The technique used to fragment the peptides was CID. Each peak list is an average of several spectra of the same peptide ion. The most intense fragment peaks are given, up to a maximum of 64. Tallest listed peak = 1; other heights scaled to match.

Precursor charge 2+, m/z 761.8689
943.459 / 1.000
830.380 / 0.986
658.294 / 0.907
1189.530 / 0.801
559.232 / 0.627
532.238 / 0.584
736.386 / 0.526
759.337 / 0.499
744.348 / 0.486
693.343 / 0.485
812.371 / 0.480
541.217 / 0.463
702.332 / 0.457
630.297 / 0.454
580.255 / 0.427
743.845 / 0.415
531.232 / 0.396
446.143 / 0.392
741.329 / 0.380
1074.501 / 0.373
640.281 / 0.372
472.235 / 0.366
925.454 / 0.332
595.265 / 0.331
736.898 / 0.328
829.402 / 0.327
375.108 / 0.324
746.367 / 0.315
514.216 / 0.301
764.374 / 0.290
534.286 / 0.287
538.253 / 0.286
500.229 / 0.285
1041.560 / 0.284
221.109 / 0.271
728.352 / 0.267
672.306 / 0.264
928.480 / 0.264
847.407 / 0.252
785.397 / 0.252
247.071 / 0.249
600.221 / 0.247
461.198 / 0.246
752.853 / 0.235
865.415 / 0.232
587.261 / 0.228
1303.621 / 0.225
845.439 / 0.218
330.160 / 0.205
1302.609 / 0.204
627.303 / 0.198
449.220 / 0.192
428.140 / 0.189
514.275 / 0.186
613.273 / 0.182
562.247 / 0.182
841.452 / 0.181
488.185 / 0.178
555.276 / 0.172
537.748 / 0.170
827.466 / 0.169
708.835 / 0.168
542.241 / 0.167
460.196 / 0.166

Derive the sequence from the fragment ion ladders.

Precursor m/z = 761.8689, charge = 2+, neutral mass = 1521.723 Da.

The y ions, taken from the C-terminus, build up from water plus a proton (19.018):
y2 221.109: +202.091 = a gap that fits A + M, or C + V, or T + T (order open)
y4 449.220: +228.111 = a gap that fits D + L/I, or E + V, or M + P (order open)
y5 580.255: +131.035 = M
y6 693.343: +113.088 = L/I
y7 764.374: +71.031 = A
y8 865.415: +101.041 = T
Beyond the last y ion, up to the whole peptide (MH+): 657.32 = a gap, left open

b series read N-terminus first; origin at a proton (1.007):
b 446.143: +445.136 = a gap, left open
b 559.232: +113.089 = L/I
b 658.294: +99.062 = V
b 759.337: +101.043 = T
b 830.380: +71.043 = A
b 943.459: +113.079 = L/I
b 1074.501: +131.042 = M
b 1189.530: +115.029 = D
b 1302.609: +113.079 = L/I
The gap from the last b ion to the whole peptide (MH+, less water) is 202.11, which corresponds to perhaps T + T

So far the sequence reads [445.136]LVTALMDL[202.091], with masses in place of the unread parts. Read L as L or I.

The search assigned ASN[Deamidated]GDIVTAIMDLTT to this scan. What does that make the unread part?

ASN[Deamidated]GD weighs 445.144, for the gap of 445.136.
TT weighs 202.095, for the gap of 202.091.
Calculated mass 1521.723 Da; observed 1521.723 Da.

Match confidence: 0.99
Assigned peaks:
943.46 b10+
830.38 b9+
658.29 b7+
1189.53 b12+
559.23 b6+
759.34 b8+
693.34 y6+
812.37 b9-H2O+
541.22 b6-H2O+
630.30 a7+
580.26 y5+
531.23 a6+
446.14 b5+
741.33 b8-H2O+
1074.50 b11+
640.28 b7-H2O+
925.45 b10-H2O+
375.11 int. SN[Deamidated]GD
746.37 y7-H2O+
764.37 y7+
221.11 y2+
847.41 y8-H2O+
247.07 int. MD
461.20 int. MDLT
752.85 prec-H2O++
865.42 y8+
1303.62 b13+ 13C
330.16 int. DLT
1302.61 b13+
449.22 y4+
428.14 b5-H2O+
562.25 y5-H2O+